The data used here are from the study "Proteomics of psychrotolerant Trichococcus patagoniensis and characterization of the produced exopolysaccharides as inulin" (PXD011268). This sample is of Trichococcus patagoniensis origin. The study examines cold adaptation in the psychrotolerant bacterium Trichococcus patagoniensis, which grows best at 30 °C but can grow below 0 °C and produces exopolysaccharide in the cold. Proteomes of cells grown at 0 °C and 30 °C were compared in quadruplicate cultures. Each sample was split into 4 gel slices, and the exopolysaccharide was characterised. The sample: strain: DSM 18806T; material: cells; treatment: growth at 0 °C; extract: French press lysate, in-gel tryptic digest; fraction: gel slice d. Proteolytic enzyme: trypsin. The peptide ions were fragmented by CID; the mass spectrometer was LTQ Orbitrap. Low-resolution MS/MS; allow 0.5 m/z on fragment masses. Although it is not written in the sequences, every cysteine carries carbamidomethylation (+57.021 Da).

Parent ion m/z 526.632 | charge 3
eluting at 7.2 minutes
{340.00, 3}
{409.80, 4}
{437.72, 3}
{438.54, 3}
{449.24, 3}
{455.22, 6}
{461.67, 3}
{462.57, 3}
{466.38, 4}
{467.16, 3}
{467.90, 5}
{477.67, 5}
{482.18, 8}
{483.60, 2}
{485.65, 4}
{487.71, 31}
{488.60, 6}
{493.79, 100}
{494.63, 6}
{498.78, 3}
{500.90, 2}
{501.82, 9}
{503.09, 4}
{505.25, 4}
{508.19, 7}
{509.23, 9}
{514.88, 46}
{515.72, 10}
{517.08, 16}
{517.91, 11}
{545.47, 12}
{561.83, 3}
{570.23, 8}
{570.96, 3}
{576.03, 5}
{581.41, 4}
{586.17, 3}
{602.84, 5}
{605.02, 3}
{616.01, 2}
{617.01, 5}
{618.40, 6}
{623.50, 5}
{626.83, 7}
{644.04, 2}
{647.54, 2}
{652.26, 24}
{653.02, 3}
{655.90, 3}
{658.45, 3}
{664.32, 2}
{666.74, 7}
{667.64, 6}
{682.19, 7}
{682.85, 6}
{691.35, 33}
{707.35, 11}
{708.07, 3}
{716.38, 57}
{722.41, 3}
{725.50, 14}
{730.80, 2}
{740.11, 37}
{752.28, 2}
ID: VPELHKNNTGAAAKK (prob. 99%)
Formula: C68H116N22O21; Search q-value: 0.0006; Precursor neutral mass: 1576.874 Da
Matched peaks:
{340.00, 3} <?>
{409.80, 4} <?>
{437.72, 3} <?>
{438.54, 3} <?>
{449.24, 3} <?>
{455.22, 6} <?>
{461.67, 3} <?>
{462.57, 3} <?>
{466.38, 4} <?>
{467.16, 3} <?>
{467.90, 5} <?>
{477.67, 5} <?>
{482.18, 8} <?>
{483.60, 2} <?>
{485.65, 4} <?>
{487.71, 31} <?>
{488.60, 6} <?>
{493.79, 100} <y(14)+++>
{494.63, 6} <?>
{498.78, 3} <?>
{500.90, 2} <?>
{501.82, 9} <y(10)++>
{503.09, 4} <?>
{505.25, 4} <?>
{508.19, 7} <?>
{509.23, 9} <?>
{514.88, 46} <?>
{515.72, 10} <?>
{517.08, 16} <b(9)++>
{517.91, 11} <?>
{545.47, 12} <y(6)>
{561.83, 3} <?>
{570.23, 8} <y(11)++>
{570.96, 3} <?>
{576.03, 5} <?>
{581.41, 4} <?>
{586.17, 3} <?>
{602.84, 5} <?>
{605.02, 3} <?>
{616.01, 2} <?>
{617.01, 5} <?>
{618.40, 6} <?>
{623.50, 5} <?>
{626.83, 7} <?>
{644.04, 2} <?>
{647.54, 2} <?>
{652.26, 24} <b(13)++>
{653.02, 3} <?>
{655.90, 3} <?>
{658.45, 3} <?>
{664.32, 2} <?>
{666.74, 7} <?>
{667.64, 6} <?>
{682.19, 7} <?>
{682.85, 6} <?>
{691.35, 33} <y(13)++>
{707.35, 11} <b(14)-H2O++>
{708.07, 3} <?>
{716.38, 57} <b(14)++>
{722.41, 3} <?>
{725.50, 14} <?>
{730.80, 2} <?>
{740.11, 37} <y(14)++>
{752.28, 2} <?>